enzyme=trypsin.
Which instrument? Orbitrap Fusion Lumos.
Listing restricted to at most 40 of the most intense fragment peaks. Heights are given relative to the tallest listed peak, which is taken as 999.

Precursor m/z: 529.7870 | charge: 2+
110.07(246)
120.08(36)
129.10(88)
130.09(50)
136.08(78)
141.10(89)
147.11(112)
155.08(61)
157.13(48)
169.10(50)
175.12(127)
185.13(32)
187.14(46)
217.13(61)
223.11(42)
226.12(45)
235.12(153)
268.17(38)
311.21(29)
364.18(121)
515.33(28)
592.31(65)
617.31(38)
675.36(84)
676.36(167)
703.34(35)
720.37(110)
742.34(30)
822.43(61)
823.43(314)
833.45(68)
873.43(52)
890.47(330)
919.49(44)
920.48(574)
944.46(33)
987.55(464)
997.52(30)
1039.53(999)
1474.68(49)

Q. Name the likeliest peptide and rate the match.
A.
* APGLQMNSIK: 0.99

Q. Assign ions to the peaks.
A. y8 at 890.47; y1 at 147.11; y6 at 720.37; a2 at 141.10; y1-H2O at 129.10; y7 at 833.45; y5 at 592.31; y1-NH3 at 130.09; b2 at 169.10; b3 at 226.12; PGL internal at 268.17; y6-NH3 at 703.34
Likely also present: HPFC[Carbamidomethyl]IVQR, 2+, precursor 528.77. Ions: y1 at 175.12; b2 at 235.12; y4 at 515.33; y5 at 675.36; y6 at 822.43; y7 at 919.49